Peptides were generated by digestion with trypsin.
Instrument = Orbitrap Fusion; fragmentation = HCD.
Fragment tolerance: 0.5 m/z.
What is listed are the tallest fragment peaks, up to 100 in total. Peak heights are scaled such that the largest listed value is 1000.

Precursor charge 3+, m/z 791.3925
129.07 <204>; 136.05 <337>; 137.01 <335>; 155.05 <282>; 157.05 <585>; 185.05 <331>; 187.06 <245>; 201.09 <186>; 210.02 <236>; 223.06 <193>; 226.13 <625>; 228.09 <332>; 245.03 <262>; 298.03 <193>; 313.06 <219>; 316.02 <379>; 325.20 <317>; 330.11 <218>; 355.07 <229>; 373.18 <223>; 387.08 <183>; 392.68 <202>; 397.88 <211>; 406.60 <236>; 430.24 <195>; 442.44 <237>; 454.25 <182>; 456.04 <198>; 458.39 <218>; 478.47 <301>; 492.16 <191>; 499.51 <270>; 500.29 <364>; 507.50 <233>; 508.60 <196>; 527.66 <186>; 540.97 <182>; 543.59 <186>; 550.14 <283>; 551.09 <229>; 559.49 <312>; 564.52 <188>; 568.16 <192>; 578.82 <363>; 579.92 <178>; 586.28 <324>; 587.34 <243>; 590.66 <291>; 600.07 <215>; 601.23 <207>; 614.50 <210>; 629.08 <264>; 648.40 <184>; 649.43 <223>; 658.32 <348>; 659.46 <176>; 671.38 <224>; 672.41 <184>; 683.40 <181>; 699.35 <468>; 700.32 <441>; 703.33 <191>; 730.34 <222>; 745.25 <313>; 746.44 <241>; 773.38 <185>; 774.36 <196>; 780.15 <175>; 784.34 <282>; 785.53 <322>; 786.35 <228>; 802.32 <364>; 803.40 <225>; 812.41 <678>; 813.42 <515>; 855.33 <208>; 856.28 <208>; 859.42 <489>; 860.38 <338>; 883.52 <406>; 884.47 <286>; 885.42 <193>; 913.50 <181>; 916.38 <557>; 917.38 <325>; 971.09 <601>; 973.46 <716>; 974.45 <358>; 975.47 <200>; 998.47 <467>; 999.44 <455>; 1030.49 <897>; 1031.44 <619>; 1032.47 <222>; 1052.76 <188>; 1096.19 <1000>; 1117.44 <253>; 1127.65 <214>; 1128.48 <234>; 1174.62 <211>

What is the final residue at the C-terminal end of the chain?
K, lysine.

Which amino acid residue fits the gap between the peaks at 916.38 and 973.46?
The match is glycine (G): gap 57.08, residue mass 57.02.

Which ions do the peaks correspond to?
y1 155.05
y2 226.13
y3 325.20
y4 454.25
y6 658.32
y7 2+ 373.18
y8 802.32
y9 859.42
y10 916.38
y11 973.46
y12 1030.49
y13 1117.44
y13 2+ 559.49
y14 1174.62
b2 330.11
b4 586.28
b5 699.35
b6 812.41
b7 883.52
b7 2+ 442.44
b8 998.47
b9 1127.65
b9 2+ 564.52
b10 2+ 600.07
a5 671.38
a3 or y9 2+ 430.24
y17 2+ or y7 745.25
prec-H2O 3+ 785.53
Y immonium 136.05
y6 isotope 659.46
y8 isotope 803.40
y9 isotope 860.38
b7 isotope 884.47
y10 isotope 917.38
y11 isotope 974.45
y12 isotope 1031.44

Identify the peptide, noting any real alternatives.
- YR[+10.0083]QQLLADEAGSGGGGGSGFEVAK[+8.0142] | secure, 99%

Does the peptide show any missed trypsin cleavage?
No, none.

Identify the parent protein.
Ribosome-interacting GTPase 2 (RBG2, P53295), residues 37 to 60.